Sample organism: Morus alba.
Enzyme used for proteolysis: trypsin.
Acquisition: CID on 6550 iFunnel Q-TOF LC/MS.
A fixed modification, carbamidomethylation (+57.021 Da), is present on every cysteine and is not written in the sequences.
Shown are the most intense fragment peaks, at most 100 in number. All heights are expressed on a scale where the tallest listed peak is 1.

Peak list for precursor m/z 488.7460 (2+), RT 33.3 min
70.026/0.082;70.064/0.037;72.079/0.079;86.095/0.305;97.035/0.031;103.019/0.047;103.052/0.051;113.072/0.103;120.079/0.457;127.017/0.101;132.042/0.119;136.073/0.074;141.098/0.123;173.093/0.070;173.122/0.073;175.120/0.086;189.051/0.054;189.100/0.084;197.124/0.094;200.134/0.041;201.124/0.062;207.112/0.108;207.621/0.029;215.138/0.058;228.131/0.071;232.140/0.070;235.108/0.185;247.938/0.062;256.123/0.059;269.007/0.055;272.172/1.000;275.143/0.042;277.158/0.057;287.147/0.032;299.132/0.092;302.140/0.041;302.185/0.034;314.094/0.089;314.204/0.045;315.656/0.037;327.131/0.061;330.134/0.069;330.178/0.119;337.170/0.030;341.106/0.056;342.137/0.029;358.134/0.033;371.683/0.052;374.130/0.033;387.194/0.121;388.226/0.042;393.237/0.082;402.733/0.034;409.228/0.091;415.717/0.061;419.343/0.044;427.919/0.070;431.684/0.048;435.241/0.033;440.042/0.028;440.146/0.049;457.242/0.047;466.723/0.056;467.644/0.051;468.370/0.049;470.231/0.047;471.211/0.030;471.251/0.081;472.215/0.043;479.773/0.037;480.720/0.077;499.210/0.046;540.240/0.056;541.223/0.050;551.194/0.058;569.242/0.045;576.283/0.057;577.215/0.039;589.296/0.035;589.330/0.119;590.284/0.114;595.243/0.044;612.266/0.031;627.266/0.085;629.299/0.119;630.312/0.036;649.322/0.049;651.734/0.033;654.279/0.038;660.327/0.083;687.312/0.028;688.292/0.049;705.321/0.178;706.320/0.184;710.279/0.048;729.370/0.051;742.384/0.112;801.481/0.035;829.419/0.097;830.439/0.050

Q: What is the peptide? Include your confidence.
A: FSLNQDPR
Probability correct: 99%

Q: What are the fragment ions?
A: 272.172 y2, 120.079 immonium F, 86.095 immonium L/I, 235.108 b2, 705.321 b6, 387.194 y3, 629.299 y5, 330.178 b3-H2O, 742.384 y6, 207.112 a2, 829.419 y7, 175.120 y1, 688.292 b6-NH3, 70.064 immonium P, 358.134 internal NQD, 612.266 y5-NH3, 687.312 b6-H2O